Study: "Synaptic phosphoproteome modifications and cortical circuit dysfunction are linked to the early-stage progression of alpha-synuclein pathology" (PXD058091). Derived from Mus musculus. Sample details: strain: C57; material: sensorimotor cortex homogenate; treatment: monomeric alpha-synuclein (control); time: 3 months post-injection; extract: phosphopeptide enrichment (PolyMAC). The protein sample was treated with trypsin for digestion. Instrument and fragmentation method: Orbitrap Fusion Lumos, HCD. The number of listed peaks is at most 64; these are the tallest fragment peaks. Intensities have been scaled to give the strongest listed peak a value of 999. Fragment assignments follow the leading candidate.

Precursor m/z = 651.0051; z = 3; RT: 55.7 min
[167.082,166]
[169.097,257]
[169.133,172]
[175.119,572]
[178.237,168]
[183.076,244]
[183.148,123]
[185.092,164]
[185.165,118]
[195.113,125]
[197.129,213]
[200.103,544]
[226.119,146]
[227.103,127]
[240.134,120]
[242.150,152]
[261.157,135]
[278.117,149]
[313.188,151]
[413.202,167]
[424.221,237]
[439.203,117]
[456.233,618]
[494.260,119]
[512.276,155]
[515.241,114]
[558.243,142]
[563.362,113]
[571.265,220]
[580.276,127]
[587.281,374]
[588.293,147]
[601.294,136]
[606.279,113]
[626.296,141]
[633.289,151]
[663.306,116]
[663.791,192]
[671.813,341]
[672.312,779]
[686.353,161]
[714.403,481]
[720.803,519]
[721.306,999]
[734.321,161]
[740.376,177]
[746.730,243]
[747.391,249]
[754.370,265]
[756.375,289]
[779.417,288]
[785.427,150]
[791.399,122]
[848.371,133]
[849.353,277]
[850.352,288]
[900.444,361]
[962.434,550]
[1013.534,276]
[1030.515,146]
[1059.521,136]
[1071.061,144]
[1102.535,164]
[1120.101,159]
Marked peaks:
261.157  y2
424.221  y3
587.281  y4
686.353  y5
785.427  y6
900.444  y7
1013.534  y8
200.103  b2
313.188  b3
512.276  b5
183.076  b2-NH3
413.202  internal PSID
Match: AQIQAQNPSIDVVYYNK (99%)
Molecular formula: C87H135N23O28
Precursor error: +4.5 ppm
Explained intensity: 19%
Bonds covered: 10 of 16
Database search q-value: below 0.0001
From protein: Sideroflexin-3 (Sfxn3, Q91V61)
Protein positions: 303-319
Taxon: Mus musculus
Precursor neutral mass: 1949.993 Da
Residues whose order the peaks leave open: A1-Q2, Q4-A5, Q6-S9, N16-K17